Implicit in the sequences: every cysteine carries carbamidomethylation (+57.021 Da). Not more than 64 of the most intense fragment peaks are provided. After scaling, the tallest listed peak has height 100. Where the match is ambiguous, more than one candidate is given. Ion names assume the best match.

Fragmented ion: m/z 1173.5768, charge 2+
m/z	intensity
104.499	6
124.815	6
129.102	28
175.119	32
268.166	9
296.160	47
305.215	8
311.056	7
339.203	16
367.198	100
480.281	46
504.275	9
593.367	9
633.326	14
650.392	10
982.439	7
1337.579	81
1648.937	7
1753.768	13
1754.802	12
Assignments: 175.12 is y_1 | 504.28 is y_4 | 633.33 is y_5 | 982.44 is y_8 | 1337.58 is y_11 | 1753.77 is y_16 | 296.16 is b_3 | 367.20 is b_4 | 480.28 is b_5 | 593.37 is b_6 | 650.39 is b_7 | 268.17 is a_3 | 339.20 is a_4
Proposed peptide: [Gln->pyro-Glu]-QLAALLGGSSKPEESFDETLDR (0.90)
Modifications: cyclisation to pyroglutamate on the N-terminus
Chemical formula: C101H160N26O38
Theoretical neutral mass: 2345.1387 Da
Error: +0.2 ppm
Matched intensity: 84%
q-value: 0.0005
Observed mass: 2345.139 Da
Residues the ladder does not order: Q1-A3, G8-K11, P12-E14, S15-D17, T19-D21

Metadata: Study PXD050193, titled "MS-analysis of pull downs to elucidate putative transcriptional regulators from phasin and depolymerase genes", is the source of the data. The sample material stems from Cupriavidus necator H16. Experimental condition: strain: Re2058/pCB113 (derived from H16); material: promoter pull-down eluate from crude protein extract; medium: mineral salts medium with canola oil and urea; treatment: promoter DNA pull-down. Proteins were proteolysed with trypsin. The instrument was Q Exactive HF. The peak lists were processed by MaxQuant, which moves fragments of known charge to their 1+ m/z.